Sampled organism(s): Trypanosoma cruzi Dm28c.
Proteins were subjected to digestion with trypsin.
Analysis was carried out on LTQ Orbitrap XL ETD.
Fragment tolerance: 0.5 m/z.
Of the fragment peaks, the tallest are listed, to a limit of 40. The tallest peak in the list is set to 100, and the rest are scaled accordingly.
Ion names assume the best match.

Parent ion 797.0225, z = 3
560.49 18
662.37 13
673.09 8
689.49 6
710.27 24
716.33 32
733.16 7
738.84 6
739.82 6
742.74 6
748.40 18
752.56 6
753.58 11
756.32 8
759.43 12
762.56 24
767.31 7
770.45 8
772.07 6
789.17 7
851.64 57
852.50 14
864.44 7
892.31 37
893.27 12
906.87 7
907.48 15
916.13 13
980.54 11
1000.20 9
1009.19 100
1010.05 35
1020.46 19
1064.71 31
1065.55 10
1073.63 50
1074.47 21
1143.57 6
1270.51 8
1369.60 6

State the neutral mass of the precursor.
2388.046 Da, where the mass equals 3 times (m/z − 1.00728).

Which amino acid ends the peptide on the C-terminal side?
Lysine (K).

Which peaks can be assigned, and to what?
y6 at 662.37, y8 +DD at 892.31, y9 +K at 1020.46, y10²⁺ +V at 560.49, y12²⁺ +EE at 689.49, y13²⁺ +V at 738.84, y15²⁺ +PK at 851.64, y16²⁺ +E at 916.13, y17²⁺ +E at 980.54, y18²⁺ +G at 1009.19, y18³⁺ at 673.09, y19²⁺ +E at 1073.63, y19³⁺ at 716.33, b11 at 1270.51, b12 +V at 1369.60, b15²⁺ +KDD at 864.44, b20³⁺ at 748.40, y16-H2O²⁺ at 906.87, y18-H2O²⁺ at 1000.20, y19-H2O²⁺ at 1064.71, b7-H2O at 767.31, y7-H2O or y20³⁺ at 759.43, y8 M+1 at 893.27

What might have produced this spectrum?
1) NEEGEEPKVEEVKDDAEEGEK | 99%

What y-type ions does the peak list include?
y6, y8, y9, y10, y12, y13, y15, y16, y17, y18 and y19.

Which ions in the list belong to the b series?
b11, b12, b15 and b20.

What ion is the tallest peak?
m/z 1009.19 is y18²⁺: the last 18 residues (GEEPKVEEVKDDAEEGEK), charge 2+.